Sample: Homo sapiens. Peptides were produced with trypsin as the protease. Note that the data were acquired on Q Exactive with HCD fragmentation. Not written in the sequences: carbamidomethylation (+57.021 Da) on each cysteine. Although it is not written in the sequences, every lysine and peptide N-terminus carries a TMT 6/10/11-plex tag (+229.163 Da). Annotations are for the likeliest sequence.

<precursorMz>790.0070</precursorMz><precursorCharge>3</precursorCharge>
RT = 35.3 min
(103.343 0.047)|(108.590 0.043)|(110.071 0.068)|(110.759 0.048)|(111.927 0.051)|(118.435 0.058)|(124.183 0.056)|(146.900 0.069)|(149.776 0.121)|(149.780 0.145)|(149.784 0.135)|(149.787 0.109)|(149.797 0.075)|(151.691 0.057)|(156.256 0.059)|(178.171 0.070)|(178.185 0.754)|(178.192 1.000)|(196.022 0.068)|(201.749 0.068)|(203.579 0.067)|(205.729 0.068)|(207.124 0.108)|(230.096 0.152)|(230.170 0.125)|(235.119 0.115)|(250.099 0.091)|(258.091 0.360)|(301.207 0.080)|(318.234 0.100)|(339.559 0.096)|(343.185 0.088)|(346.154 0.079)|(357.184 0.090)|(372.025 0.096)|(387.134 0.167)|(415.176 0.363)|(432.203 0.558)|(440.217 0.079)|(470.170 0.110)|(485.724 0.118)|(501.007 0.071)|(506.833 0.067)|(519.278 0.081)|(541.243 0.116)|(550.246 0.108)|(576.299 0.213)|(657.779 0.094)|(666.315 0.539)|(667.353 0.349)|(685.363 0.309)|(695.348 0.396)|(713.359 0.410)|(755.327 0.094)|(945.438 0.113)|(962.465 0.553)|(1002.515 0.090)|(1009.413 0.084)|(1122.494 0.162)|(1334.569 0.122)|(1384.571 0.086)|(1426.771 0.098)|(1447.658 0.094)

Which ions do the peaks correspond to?
432.203 y3, 962.465 y8, 666.315 y5, 713.359 b4, 695.348 b4-18, 415.176 y3-17, 685.363 a4, 576.299 b3, 387.134 int(PCE), 1122.494 y9, 230.170 tag ion, 1334.569 y11-64, 485.724 b6^2, 541.243 b7-18^2, 945.438 y8-17, 550.246 b7^2, 357.184 b4^2, 519.278 b2, 301.207 b1, 110.071 imm H

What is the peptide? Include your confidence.
AW[+31.9898]GHPCEM[+15.9949]CPAQPHPCR
Match probability: 90%